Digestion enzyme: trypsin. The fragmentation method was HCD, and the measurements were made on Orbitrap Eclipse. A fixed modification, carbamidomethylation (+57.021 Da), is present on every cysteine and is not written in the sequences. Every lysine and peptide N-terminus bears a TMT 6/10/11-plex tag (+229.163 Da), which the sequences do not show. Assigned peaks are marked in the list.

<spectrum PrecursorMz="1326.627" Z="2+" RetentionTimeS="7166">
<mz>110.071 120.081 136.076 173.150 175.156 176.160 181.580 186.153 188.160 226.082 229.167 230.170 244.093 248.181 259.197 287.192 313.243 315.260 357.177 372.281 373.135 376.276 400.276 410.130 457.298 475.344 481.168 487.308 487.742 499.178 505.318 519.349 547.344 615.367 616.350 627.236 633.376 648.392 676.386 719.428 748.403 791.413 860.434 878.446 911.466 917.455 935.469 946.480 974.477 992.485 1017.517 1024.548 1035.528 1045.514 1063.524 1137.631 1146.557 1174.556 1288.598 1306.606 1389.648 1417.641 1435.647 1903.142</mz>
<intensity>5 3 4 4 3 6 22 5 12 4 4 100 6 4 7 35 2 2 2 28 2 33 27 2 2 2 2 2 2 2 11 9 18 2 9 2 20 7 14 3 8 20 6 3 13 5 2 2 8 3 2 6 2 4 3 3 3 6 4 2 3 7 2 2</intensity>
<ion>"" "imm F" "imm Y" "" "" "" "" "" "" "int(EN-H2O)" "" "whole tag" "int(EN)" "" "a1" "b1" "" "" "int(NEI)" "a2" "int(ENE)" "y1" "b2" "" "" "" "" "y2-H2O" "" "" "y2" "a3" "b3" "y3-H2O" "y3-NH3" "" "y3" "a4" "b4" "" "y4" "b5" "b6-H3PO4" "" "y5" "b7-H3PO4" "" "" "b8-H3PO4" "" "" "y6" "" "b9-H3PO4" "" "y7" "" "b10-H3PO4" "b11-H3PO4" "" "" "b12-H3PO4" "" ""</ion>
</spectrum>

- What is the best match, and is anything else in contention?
  GIFEDS[+79.9663]GGAENEIIYDQEK - 99%

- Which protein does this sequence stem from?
  Uncharacterized protein (PF3D7_0822900, Q8IB63), residues 1059 to 1077.

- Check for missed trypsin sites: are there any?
  None were missed.

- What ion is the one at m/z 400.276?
  Peak m/z 400.276 -> b2: the first 2 residues (GI), charge 1+.